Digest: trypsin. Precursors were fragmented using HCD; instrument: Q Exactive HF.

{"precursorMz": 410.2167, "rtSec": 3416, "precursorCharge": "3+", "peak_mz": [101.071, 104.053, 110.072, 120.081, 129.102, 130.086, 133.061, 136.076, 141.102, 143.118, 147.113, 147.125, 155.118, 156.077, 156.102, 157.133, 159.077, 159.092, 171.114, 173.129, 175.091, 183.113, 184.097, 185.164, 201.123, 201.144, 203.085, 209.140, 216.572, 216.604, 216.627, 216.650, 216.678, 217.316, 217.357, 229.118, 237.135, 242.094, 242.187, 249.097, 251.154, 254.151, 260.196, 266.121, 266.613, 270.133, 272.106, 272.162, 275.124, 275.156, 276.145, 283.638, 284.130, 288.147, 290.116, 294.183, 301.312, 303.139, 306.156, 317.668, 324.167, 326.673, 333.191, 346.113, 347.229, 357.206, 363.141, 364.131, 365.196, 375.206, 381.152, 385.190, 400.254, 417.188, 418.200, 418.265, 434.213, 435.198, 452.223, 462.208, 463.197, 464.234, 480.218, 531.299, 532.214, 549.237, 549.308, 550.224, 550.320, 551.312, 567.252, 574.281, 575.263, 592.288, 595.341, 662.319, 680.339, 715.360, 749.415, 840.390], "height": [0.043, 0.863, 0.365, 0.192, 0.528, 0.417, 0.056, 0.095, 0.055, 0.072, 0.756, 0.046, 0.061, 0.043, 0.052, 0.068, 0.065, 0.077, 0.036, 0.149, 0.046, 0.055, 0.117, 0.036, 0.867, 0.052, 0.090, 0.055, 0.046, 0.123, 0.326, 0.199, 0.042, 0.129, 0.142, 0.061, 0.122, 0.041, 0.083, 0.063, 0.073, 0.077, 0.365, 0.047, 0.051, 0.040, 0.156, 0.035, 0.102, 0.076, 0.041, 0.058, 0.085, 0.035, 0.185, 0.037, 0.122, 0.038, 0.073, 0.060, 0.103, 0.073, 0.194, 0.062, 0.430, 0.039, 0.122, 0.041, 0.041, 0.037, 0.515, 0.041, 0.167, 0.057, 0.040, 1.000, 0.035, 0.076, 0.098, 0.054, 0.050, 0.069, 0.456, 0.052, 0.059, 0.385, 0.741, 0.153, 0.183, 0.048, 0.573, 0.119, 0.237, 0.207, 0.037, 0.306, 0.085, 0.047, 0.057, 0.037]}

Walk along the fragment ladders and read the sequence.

At charge 3+, a precursor m/z of 410.2167 gives a neutral mass of 1227.628 Da.

y series from the C-terminal end, starting value H2O + H+ (19.018):
y1 147.113: +128.095 = K
y2 260.196: +113.083 = L/I
y3 347.229: +87.033 = S
y4 418.265: +71.036 = A
y5 549.308: +131.043 = M
y7 749.415: +200.107 = perhaps L/I + S, or T + V (order unknown)
From the final y ion to the full peptide (MH+): 479.22 = an open gap

b ions: N-terminus first, starting mass one proton (1.007):
b ion 381.152: +380.145 = an open gap
b ion 480.218: +99.066 = V
b ion 567.252: +87.034 = S
b ion 680.339: +113.087 = L/I

Together the steps give <gap 380.145>VSLMASLK, with each open stretch written as its mass. L = Leu or Ile.

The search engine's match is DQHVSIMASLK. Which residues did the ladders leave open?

Gap 380.145 -> DQH (380.144)
Peptide mass: 1227.628 Da (calculated).

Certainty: 0.98
Annotation: 147.113 y1 | 260.196 y2 | 347.229 y3 | 418.265 y4 | 549.308 y5 | 275.156 y5^2 | 749.415 y7 | 381.152 b3 | 480.218 b4 | 567.252 b5 | 284.130 b5^2 | 680.339 b6 | 129.102 y1-H2O | 130.086 y1-NH3 | 242.187 y2-H2O | 400.254 y4-H2O | 201.123 y4-NH3^2 | 531.299 y5-H2O | 363.141 b3-H2O | 462.208 b4-H2O | 463.197 b4-NH3 | 549.237 b5-H2O | 550.224 b5-NH3 | 275.124 b5-H2O^2 | 662.319 b6-H2O | 452.223 a4 | 159.077 internal-AS | 175.091 internal-MA-CO | 203.085 internal-MA | 209.140 internal-HV-CO | 237.135 internal-HV | 254.151 internal-ASL-H2O | 272.106 internal-MAS-H2O | 272.162 internal-ASL | 290.116 internal-MAS | 306.156 internal-HVS-H2O | 324.167 internal-HVS | 101.071 imm(Q) | 104.053 imm(M) | 110.072 imm(H)